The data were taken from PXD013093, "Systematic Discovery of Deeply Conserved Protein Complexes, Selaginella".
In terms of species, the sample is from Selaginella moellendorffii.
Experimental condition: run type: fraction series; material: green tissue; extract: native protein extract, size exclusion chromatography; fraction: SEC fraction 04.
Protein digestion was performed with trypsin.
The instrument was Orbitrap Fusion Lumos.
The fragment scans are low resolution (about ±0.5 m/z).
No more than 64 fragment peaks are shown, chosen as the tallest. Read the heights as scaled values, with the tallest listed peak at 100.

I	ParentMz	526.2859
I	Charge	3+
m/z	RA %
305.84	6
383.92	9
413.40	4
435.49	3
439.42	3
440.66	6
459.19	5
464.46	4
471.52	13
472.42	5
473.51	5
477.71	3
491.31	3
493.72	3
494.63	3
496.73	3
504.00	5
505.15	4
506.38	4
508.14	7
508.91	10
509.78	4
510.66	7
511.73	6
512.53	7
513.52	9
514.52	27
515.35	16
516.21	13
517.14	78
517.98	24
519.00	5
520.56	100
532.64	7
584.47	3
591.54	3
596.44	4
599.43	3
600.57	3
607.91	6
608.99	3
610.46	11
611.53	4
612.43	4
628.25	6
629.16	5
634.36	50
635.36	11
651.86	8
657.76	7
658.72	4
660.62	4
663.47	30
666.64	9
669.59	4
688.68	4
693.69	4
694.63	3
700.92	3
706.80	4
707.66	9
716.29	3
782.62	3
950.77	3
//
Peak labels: 520.56: precursor-H2O+++ | 610.46: y5 | 383.92: y7++ | 666.64: b12++ | 611.53: y5 iso1
Sequence: QEQKPAEGVHINVK
P(correct): 99%
Modifications: none
Molecular formula: C68H113N21O22
Monoisotopic mass: 1575.8369 Da
Protein: Small ubiquitin-related modifier (SELMODRAFT_171605, D8RHW1)
Organism: Selaginella moellendorffii
Measured neutral mass: 1575.836 Da
Residues whose order the peaks leave open: Q1-E7, G8-V9, H10-N12, V13-K14